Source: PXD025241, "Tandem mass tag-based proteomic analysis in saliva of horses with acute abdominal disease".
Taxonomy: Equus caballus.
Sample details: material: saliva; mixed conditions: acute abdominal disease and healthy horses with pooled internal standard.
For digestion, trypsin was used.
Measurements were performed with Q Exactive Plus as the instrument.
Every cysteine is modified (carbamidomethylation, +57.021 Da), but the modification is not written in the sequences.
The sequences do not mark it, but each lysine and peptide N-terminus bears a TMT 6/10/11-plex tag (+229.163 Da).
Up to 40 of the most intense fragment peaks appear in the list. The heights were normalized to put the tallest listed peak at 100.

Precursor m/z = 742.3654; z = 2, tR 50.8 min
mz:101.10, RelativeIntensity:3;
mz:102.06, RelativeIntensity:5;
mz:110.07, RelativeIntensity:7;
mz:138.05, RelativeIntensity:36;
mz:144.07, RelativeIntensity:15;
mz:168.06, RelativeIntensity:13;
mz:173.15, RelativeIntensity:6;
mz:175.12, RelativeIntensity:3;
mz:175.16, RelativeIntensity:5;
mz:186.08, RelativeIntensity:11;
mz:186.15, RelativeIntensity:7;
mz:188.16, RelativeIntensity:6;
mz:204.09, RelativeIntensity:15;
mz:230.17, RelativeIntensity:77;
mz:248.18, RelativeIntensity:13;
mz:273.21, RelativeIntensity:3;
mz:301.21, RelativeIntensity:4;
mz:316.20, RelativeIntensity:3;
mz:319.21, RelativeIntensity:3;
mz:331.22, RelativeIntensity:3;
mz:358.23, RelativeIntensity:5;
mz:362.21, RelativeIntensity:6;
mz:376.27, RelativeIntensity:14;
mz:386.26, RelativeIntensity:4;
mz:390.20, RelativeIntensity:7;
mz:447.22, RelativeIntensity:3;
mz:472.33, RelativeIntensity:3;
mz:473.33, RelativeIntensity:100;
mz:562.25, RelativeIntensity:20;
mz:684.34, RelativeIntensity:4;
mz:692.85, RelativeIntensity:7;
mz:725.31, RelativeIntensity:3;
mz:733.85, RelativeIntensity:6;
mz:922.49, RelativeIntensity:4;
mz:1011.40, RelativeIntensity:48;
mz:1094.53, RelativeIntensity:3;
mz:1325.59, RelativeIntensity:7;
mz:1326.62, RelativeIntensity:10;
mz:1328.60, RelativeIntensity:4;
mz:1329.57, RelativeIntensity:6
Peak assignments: 473.33 -> y2 | 230.17 -> whole tag | 1011.40 -> b7 | 562.25 -> b3 | 376.27 -> y1 | 390.20 -> b1 | 362.21 -> a1 | 733.85 -> precursor-NH3++ | 922.49 -> y6 | 447.22 -> b2 | 1094.53 -> y8 | 725.31 -> b4
Leading candidate: CGDYNGDPK
Assignment confidence: 0.99
Mods: only the fixed ones; Molecular formula: C57[13C]8H100N14[15N]2O21S; Explained intensity: 58%; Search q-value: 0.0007; Precursor neutral mass: 1482.716 Da; Order taken from the database: N5-D7